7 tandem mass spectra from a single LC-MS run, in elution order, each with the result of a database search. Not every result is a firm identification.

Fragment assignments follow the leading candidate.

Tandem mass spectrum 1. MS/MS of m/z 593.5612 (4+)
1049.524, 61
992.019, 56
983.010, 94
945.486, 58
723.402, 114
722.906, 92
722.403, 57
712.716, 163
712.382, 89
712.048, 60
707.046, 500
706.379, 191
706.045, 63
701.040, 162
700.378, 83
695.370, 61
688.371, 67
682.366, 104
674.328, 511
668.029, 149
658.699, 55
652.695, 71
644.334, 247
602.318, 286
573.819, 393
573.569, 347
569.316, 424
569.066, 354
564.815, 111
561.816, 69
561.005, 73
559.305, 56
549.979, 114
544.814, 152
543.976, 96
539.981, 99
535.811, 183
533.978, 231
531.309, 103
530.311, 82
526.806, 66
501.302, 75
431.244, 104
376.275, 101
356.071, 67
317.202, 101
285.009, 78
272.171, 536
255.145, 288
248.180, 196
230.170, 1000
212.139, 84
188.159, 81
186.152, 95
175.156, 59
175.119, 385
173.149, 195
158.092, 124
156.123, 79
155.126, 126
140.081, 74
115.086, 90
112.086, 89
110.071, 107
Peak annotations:
m/z 175.119: y1+
m/z 272.171: y2+
m/z 644.334: y6+
m/z 501.302: y7++
m/z 317.202: b1+
m/z 431.244: b2+
m/z 559.305: b3+
m/z 674.328: b4+
m/z 602.318: b7++
m/z 158.092: y1-NH3+
m/z 255.145: y2-NH3+
m/z 531.309: a3+
m/z 569.066: precursor-H3PO4++++
m/z 530.311: int N[Deamidated]GK[TMT6plex]
m/z 112.086: immonium R-NH3
m/z 230.170: cleaved tag
m/z 569.316: precursor-H3PO4++++ isotope
Matches:
* [TMT6plex]-SNQN[Deamidated]GK[TMT6plex]DS[Phospho]K[TMT6plex]PSSTPR: good, 85%
Organism: Homo sapiens; Residues whose order the peaks leave open: G5-D7, P10-T13

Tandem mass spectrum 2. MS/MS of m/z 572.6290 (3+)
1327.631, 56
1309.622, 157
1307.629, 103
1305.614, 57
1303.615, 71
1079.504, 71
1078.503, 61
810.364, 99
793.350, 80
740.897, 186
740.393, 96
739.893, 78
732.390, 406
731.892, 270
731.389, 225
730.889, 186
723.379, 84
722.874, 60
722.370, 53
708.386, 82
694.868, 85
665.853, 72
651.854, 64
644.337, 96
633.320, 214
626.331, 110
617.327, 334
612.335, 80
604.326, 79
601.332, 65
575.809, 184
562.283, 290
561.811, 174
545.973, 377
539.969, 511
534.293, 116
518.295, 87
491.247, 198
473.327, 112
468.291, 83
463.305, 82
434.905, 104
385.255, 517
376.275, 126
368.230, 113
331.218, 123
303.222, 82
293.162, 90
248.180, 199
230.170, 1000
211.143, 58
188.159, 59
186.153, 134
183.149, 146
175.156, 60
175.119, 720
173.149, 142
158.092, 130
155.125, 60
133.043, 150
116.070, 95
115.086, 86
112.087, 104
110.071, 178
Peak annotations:
m/z 175.119: y1+
m/z 385.255: y3+
m/z 331.218: b1+
m/z 491.247: b2+
m/z 562.283: b3+
m/z 633.320: b4+
m/z 793.350: b5+
m/z 575.809: b6++
m/z 158.092: y1-NH3+
m/z 368.230: y3-NH3+
m/z 468.291: y4-H3PO4+
m/z 617.327: b7-H3PO4++
m/z 665.853: b8-H3PO4++
m/z 303.222: a1+
m/z 534.293: a3+
m/z 539.969: precursor-H3PO4+++
m/z 112.087: immonium R-NH3
m/z 133.043: immonium C(cam)
m/z 230.170: cleaved tag
Matches:
* [TMT6plex]-TC[Carbamidomethyl]AAC[Carbamidomethyl]K[TMT6plex]T[Phospho]PIR: firm, 99%
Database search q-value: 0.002; Organism: Homo sapiens; Residues whose order the peaks leave open: P8-I9

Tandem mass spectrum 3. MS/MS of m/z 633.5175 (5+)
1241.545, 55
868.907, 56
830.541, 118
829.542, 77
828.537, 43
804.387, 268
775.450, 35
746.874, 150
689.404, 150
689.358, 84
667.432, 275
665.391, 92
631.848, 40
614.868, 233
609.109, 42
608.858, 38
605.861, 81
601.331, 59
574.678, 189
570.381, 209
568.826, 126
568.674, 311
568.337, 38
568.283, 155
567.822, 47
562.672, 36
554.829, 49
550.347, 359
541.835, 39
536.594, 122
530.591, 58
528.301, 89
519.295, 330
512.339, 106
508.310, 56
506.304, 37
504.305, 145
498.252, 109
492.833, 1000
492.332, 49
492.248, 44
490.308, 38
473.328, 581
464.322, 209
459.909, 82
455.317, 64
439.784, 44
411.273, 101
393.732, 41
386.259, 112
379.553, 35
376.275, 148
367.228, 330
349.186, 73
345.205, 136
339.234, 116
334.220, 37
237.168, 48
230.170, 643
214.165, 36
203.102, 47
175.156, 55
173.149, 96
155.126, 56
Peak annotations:
m/z 376.275: y1+
m/z 473.328: y2+
m/z 237.168: y2++
m/z 464.322: y4++
m/z 492.833: y5++
m/z 367.228: b1+
m/z 411.273: b3++
m/z 439.784: b4++
m/z 504.305: b5++
m/z 568.826: b6++
m/z 379.553: b6+++
m/z 455.317: y2-H2O+
m/z 605.861: y7-NH3++
m/z 631.848: b8-H3PO4++
m/z 689.358: b9-H3PO4++
m/z 746.874: b10-H3PO4++
m/z 804.387: b11-H3PO4++
m/z 868.907: b12-H3PO4++
m/z 339.234: a1+
m/z 512.339: int PK[TMT6plex]G
m/z 230.170: cleaved tag
Matches:
* [TMT6plex]-HPK[TMT6plex]GEEGS[Phospho]DDDETENGPK[TMT6plex]PK[TMT6plex] as its M+1 isotope: good, 90%
Organism: Homo sapiens; Residues whose order the peaks leave open: P2-K3, G7-N15, P17-K18

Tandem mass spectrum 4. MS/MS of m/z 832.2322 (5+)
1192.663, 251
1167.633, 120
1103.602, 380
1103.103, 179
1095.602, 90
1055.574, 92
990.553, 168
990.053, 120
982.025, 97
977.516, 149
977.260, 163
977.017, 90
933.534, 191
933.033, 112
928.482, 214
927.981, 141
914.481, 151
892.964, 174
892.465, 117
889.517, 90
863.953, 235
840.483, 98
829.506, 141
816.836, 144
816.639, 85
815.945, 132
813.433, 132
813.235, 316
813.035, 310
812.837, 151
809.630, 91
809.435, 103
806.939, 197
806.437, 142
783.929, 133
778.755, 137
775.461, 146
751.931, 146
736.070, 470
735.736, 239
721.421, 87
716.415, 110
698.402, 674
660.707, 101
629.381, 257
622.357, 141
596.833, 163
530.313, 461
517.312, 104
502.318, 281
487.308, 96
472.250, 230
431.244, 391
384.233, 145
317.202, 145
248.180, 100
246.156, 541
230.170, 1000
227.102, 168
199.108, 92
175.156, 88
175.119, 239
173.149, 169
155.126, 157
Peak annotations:
m/z 175.119: y1+
m/z 246.156: y2+
m/z 472.250: y4+
m/z 829.506: y5+
m/z 1095.602: y7+
m/z 1192.663: y8+
m/z 596.833: y8++
m/z 775.461: y9++
m/z 517.312: y9+++
m/z 889.517: y11++
m/z 933.033: y12++
m/z 622.357: y12+++
m/z 990.053: y13++
m/z 1103.103: y15++
m/z 735.736: y15+++
m/z 317.202: b1+
m/z 431.244: b2+
m/z 530.313: b3+
m/z 629.381: b4+
m/z 716.415: b5+
m/z 698.402: b5-H2O+
m/z 806.437: b11-H3PO4++
m/z 863.953: b12-H3PO4++
m/z 892.465: b13-H3PO4++
m/z 927.981: b14-H3PO4++
m/z 502.318: a3+
m/z 199.108: int PE-CO
m/z 227.102: int PE
m/z 487.308: int EK[TMT6plex]
m/z 721.421: int EK[TMT6plex]PH
m/z 230.170: cleaved tag
m/z 736.070: y15+++ isotope
m/z 806.939: b11-H3PO4++ isotope
m/z 892.964: b13-H3PO4++ isotope
m/z 928.482: b14-H3PO4++ isotope
m/z 933.534: y12++ isotope
m/z 990.553: y13++ isotope
m/z 1103.602: y15++ isotope
Matches:
* [TMT6plex]-SNVVSPT[Phospho]K[TMT6plex]NEDN[Deamidated]GAPENSVEK[TMT6plex]PHEK[TMT6plex]PEAR: good, 85%
Organism: Homo sapiens; Residues whose order the peaks leave open: P6-A14, P15-E16, V19-E20, H23-E24, P26-E27

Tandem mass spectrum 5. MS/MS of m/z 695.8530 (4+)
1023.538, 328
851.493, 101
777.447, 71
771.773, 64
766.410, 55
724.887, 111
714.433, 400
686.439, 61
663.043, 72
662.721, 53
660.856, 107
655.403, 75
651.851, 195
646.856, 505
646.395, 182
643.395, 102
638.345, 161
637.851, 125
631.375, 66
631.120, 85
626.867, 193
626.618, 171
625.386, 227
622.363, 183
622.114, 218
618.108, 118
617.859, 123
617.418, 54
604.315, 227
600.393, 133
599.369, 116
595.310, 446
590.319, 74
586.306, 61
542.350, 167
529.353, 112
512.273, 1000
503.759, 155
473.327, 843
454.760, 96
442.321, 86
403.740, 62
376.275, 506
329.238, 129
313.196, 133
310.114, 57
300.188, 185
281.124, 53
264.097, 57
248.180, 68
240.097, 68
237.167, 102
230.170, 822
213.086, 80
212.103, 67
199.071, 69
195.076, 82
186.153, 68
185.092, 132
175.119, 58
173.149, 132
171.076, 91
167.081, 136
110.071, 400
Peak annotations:
m/z 376.275: y1+
m/z 473.327: y2+
m/z 237.167: y2++
m/z 329.238: b1+
m/z 442.321: b2+
m/z 529.353: b3+
m/z 600.393: b4+
m/z 714.433: b5+
m/z 851.493: b6+
m/z 454.760: b7++
m/z 1023.538: b8+
m/z 512.273: b8++
m/z 604.315: b10++
m/z 660.856: b11++
m/z 724.887: b12++
m/z 542.350: y3-H3PO4+
m/z 643.395: y4-H3PO4+
m/z 503.759: b8-NH3++
m/z 595.310: b10-H2O++
m/z 651.851: b11-H2O++
m/z 766.410: b13-H2O++
m/z 686.439: a5+
m/z 167.081: int PS-H2O
m/z 185.092: int PS
m/z 213.086: int DP
m/z 310.114: int HGD
m/z 110.071: immonium H
m/z 230.170: cleaved tag
Matches:
* [TMT6plex]-VLSANHGDPSIQTSGSEQTS[Phospho]PK[TMT6plex] as its M+2 isotope: good, 95%
Organism: Homo sapiens; Residues whose order the peaks leave open: P9-S10, T13-S20

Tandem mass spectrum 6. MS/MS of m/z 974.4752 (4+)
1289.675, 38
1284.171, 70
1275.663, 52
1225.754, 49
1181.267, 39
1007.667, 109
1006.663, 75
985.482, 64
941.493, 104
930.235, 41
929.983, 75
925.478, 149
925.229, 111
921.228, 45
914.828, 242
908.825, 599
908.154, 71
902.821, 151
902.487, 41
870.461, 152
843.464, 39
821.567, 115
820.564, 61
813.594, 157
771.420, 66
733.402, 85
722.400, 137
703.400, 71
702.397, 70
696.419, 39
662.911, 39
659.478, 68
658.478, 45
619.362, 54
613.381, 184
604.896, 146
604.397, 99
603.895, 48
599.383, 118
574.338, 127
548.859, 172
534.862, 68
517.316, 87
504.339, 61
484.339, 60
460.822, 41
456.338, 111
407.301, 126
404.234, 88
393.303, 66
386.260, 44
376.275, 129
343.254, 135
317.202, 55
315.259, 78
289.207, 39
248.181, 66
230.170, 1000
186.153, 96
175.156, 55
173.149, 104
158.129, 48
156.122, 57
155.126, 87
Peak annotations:
m/z 619.362: y3+
m/z 733.402: y4+
m/z 870.461: y5+
m/z 985.482: y6+
m/z 722.400: y8++
m/z 343.254: b1+
m/z 456.338: b2+
m/z 813.594: b3+
m/z 407.301: b3++
m/z 484.339: b5++
m/z 548.859: b6++
m/z 1225.754: b7+
m/z 613.381: b7++
m/z 696.419: b9-H3PO4++
m/z 315.259: a1+
m/z 574.338: int DTK[TMT6plex]
m/z 230.170: cleaved tag
Matches:
* [TMT6plex]-LLK[TMT6plex]PGEEPS[Phospho]EY[Phospho]TDEEDTK[TMT6plex]DHNK[TMT6plex]QD as its M+1 isotope: tentative, 45%
* [TMT6plex]-LLK[TMT6plex]PGEEPS[Phospho]EYT[Phospho]DEEDTK[TMT6plex]DHNK[TMT6plex]QD as its M+1 isotope: tentative, 40%
* [TMT6plex]-LLK[TMT6plex]PGEEPSEY[Phospho]T[Phospho]DEEDTK[TMT6plex]DHNK[TMT6plex]QD as its M+1 isotope: speculative, 10%
Organism: Homo sapiens

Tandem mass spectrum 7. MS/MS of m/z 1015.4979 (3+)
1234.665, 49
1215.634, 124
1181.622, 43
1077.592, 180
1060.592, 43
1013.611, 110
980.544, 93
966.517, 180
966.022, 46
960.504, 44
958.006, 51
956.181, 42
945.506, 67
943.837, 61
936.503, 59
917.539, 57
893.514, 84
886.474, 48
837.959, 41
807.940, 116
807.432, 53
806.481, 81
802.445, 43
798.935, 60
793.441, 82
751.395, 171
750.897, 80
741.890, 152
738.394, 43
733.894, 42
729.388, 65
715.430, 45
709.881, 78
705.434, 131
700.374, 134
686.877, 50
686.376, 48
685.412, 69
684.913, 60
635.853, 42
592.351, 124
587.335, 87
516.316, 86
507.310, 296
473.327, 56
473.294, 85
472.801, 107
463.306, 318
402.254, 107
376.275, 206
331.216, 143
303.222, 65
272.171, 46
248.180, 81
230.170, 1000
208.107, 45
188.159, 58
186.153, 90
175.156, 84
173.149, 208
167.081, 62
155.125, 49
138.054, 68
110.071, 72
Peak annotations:
m/z 376.275: y1+
m/z 463.306: y2+
m/z 592.351: y3+
m/z 705.434: y4+
m/z 806.481: y5+
m/z 893.514: y6+
m/z 980.544: y7+
m/z 1077.592: y8+
m/z 331.216: b1+
m/z 402.254: b2+
m/z 473.294: b3+
m/z 587.335: b4+
m/z 472.801: b5++
m/z 1013.611: b6-H3PO4+
m/z 507.310: b6-H3PO4++
m/z 635.853: b8-H3PO4++
m/z 700.374: b9-H3PO4++
m/z 750.897: b10-H3PO4++
m/z 807.432: b11-H3PO4++
m/z 303.222: a1+
m/z 230.170: cleaved tag
m/z 751.395: b10-H3PO4++ isotope
m/z 807.940: b11-H3PO4++ isotope
Matches:
* [TMT6plex]-TAANK[TMT6plex]S[Phospho]PC[Carbamidomethyl]ETISS[Phospho]PSSTLESK[TMT6plex] as its M+2 isotope: good, 85%
* [TMT6plex]-TAANK[TMT6plex]S[Phospho]PC[Carbamidomethyl]ETIS[Phospho]SPSSTLESK[TMT6plex] as its M+2 isotope: speculative, 15%
Organism: Homo sapiens; Residues whose order the peaks leave open: S6-S13

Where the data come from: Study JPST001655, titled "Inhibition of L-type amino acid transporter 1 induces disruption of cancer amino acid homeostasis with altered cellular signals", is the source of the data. Sample source (organism): Homo sapiens. The digesting enzyme was trypsin. Mass spectrometer used: Q Exactive.